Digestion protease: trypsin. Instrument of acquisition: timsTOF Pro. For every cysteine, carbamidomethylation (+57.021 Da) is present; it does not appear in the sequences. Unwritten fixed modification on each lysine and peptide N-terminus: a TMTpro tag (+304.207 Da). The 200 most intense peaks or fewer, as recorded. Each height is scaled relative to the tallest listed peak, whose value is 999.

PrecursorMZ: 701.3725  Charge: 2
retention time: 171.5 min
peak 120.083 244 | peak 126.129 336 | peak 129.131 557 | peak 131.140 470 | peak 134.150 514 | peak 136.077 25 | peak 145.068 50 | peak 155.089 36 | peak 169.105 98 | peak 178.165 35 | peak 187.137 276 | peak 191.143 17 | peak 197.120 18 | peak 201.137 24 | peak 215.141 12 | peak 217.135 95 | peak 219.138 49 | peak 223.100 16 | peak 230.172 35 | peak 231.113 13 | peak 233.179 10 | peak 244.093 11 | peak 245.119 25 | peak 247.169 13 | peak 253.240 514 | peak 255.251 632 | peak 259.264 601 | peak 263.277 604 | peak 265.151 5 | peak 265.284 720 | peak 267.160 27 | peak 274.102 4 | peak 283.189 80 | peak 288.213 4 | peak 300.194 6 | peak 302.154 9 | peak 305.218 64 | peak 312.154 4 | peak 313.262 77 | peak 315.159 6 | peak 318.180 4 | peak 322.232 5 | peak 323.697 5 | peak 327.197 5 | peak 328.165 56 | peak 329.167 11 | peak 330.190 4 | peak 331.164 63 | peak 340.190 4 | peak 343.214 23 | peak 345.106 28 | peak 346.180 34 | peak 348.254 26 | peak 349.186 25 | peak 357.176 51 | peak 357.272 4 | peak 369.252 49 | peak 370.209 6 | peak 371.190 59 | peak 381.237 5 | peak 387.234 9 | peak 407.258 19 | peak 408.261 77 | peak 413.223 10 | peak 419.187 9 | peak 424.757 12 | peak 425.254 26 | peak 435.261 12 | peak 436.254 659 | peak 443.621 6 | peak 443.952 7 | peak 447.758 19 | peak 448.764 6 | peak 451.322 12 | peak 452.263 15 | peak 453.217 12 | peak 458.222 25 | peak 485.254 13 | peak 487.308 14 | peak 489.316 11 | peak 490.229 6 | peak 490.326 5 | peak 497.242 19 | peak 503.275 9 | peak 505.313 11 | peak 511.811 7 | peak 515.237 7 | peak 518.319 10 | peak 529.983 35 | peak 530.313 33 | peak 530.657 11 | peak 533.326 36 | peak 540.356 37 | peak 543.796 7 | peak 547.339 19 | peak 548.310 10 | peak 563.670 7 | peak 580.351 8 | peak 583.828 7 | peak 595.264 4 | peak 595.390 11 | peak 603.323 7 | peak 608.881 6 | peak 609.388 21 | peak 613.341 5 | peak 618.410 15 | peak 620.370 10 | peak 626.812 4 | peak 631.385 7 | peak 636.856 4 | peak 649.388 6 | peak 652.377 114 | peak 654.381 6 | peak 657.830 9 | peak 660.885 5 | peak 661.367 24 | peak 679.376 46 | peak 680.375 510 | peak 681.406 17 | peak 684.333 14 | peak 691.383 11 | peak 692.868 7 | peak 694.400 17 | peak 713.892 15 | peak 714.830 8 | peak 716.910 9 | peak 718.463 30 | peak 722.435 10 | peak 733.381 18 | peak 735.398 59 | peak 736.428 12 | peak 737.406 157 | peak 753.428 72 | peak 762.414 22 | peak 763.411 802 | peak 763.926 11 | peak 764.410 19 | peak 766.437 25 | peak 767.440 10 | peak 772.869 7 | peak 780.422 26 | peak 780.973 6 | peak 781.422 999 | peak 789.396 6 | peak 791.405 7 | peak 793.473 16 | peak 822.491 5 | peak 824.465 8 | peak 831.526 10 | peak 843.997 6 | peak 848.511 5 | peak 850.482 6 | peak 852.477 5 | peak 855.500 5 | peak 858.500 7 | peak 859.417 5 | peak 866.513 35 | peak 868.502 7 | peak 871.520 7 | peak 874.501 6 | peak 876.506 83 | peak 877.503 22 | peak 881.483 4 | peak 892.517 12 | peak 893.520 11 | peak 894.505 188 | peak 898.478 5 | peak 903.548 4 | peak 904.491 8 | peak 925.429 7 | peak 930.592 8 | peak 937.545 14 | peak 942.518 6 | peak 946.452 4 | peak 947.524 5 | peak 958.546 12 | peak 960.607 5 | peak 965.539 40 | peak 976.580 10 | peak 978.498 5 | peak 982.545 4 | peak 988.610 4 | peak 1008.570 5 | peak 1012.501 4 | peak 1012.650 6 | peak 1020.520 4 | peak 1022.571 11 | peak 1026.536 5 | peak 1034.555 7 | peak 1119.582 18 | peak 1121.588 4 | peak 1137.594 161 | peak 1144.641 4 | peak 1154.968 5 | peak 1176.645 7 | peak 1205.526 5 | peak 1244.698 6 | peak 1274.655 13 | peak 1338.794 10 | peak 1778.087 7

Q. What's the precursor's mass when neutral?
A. Multiplying (m/z − 1.00728) by 2 gives a neutral mass of 1400.730 Da.

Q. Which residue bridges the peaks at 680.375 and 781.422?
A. The peaks are 101.047 apart, matching threonine (T) with residue mass 101.048.

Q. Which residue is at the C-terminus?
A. It is phenylalanine (F).

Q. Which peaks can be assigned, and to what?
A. 120.083 = F immonium, 126.129 = reporter ion, 129.131 = reporter ion, 131.140 = reporter ion, 134.150 = reporter ion, 244.093 = AGD internal, 265.151 = y2, 357.176 = LAGD internal, 408.261 = a1, 419.187 = y4-H2O, 436.254 = b1, 490.229 = y5-H2O, 505.313 = a2, 652.377 = a3, 680.375 = b3, 753.428 = a4, 763.411 = b4-H2O, 764.410 = b4-H2O isotope, 781.422 = b4, 866.513 = a5, 894.505 = b5, 937.545 = a6, 947.524 = b6-H2O, 965.539 = b6, 1022.571 = b7, 1119.582 = b8-H2O, 1137.594 = b8

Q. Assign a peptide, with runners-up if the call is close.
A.
1. MPFTLAGDVF - confident

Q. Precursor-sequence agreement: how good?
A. Taking 701.3740 as the calculated m/z, the error equals -2.2 ppm.

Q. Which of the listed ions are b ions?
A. b1, b3, b4, b5, b6, b7 and b8.

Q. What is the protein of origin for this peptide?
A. Dolichyl-diphosphooligosaccharide--protein glycosyltransferase subunit 2 (Rpn2, A0A9J7G620), residues 324 to 333 (not unique: other genes encoding it, 1).

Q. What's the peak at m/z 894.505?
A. m/z 894.505: b5, the first 5 residues (MPFTL), charge 1+.